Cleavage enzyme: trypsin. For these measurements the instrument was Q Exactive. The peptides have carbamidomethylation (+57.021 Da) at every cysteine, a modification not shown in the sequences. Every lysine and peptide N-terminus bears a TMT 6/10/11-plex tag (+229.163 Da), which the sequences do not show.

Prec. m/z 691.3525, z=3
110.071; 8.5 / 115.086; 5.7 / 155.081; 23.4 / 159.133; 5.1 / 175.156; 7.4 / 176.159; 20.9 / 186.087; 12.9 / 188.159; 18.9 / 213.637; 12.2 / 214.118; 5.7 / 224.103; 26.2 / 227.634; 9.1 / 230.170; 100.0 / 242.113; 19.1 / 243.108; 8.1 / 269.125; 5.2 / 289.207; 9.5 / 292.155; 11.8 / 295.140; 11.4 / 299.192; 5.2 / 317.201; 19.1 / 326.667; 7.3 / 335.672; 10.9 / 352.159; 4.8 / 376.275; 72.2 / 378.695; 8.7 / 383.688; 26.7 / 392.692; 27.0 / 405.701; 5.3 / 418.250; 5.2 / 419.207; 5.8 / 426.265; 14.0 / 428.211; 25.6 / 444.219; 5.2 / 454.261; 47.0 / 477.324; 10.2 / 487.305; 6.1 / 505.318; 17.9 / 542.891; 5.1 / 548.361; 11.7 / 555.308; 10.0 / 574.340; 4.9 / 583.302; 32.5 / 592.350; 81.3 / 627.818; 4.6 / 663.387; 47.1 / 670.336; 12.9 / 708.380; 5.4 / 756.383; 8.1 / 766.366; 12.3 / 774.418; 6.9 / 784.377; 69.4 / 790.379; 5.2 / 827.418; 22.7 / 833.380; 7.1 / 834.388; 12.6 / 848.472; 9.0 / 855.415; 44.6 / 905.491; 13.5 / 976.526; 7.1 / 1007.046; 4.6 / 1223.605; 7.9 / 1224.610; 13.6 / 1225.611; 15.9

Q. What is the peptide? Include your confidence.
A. SHESNAPGSAGGQASEK
Match confidence: almost certain, 99%
Competing matches: none found

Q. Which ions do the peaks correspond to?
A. {"110.071": "immonium H", "155.081": "PG internal", "186.087": "NA internal", "224.103": "PGS-H2O internal", "227.634": "b2++", "230.170": "intact tag", "242.113": "PGS internal", "243.108": "GGQ internal", "289.207": "a1+", "292.155": "b3++", "317.201": "b1+", "326.667": "b4-H2O++", "335.672": "b4++", "376.275": "y1+", "383.688": "b5-H2O++", "392.692": "b5++", "419.207": "b6-H2O++", "426.265": "a2+", "428.211": "b6++", "454.261": "b2+", "487.305": "y2-H2O+", "505.318": "y2+", "555.308": "a3+", "574.340": "y3-H2O+", "583.302": "b3+", "592.350": "y3+", "663.387": "y4+", "670.336": "b4+", "756.383": "a5+", "766.366": "b5-H2O+", "774.418": "y5-NH3+", "784.377": "b5+", "827.418": "a6+", "848.472": "y6+", "855.415": "b6+", "905.491": "y7+", "976.526": "y8+"}

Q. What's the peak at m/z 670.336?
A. You are looking at b4+ at m/z 670.336, which corresponds to the first 4 residues (SHES), charge 1+.